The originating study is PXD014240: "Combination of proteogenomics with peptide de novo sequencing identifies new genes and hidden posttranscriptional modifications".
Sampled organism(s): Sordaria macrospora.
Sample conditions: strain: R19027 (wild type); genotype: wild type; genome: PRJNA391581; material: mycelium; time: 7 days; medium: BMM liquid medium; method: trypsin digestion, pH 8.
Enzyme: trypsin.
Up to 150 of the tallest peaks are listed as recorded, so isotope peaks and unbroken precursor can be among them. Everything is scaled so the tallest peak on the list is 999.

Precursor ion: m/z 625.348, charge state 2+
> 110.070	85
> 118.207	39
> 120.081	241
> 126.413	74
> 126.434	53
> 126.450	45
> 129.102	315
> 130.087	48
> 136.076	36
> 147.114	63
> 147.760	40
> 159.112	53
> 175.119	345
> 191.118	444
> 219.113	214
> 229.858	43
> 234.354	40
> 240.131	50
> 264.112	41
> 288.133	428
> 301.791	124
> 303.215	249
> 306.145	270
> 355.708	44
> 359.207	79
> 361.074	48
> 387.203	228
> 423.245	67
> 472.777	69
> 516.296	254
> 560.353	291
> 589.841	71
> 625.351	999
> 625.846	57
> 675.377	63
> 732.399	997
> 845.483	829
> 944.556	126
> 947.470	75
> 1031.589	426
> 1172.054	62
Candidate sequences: {"AFSVLGDKEKR": "very strong"}
PTMs: none
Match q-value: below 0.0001
From protein: J domain-containing protein (SMACR_04098, A0A8S8ZL96)
Observed mass: 1248.681 Da
Order not fixed by the main ion series: A1-F2, K8-E9
Assignments: 175.119 y1, 303.215 y2, 560.353 y4, 675.377 y5, 732.399 y6, 845.483 y7, 423.245 y7++, 944.556 y8, 472.777 y8++, 1031.589 y9, 516.296 y9++, 219.113 b2, 306.145 b3, 947.470 b9, 288.133 b3-H2O, 387.203 b4-H2O, 191.118 a2, 625.351 parent++, 120.081 Imm-F